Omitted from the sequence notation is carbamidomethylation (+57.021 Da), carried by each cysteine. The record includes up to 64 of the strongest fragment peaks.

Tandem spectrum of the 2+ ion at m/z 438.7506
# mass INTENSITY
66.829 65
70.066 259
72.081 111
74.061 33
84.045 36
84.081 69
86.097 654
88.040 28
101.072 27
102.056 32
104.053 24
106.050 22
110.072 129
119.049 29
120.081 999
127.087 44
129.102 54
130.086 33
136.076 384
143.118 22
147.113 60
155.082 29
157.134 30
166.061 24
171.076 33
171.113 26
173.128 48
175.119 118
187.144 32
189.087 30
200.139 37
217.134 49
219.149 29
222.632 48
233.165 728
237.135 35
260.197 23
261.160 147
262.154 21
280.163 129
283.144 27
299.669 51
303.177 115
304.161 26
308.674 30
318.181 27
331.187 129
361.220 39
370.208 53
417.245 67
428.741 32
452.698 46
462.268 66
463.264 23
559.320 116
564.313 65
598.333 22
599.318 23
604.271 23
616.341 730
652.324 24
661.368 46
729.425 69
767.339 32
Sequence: FLGPTVSR
ID confidence: very high, 99%
PTMs: none; Formula: C40H65N11O11; Monoisotopic mass: 875.4865 Da; Precursor error: +0.2 ppm; Share of listed intensity explained: 69%; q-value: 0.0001; Precursor neutral mass: 875.487 Da; Order not fixed by the main ion series: none
Peak annotations: immonium F 120.081, y6 616.341, a2 233.165, immonium L/I 86.097, immonium P 70.066, b2 261.160, y5(2+) 280.163, y1 175.119, y5 559.320, immonium V 72.081, y7 729.425, y4 462.268, y6-H2O(2+) 299.669, y4-H2O(2+) 222.632, internal GP-CO 127.087, y3 361.220, immonium T 74.061, y6(2+) 308.674, internal GP 155.082, b3 318.181, internal LG 171.113, y6-NH3 599.318, internal LG-CO 143.118, y6-H2O 598.333, y2 262.154

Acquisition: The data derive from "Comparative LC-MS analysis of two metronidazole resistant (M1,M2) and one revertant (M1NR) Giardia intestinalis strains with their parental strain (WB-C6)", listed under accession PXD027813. Organism: Giardia lamblia ATCC 50803. Enzyme used for proteolysis: trypsin. Run on Q Exactive Plus, fragmented with HCD.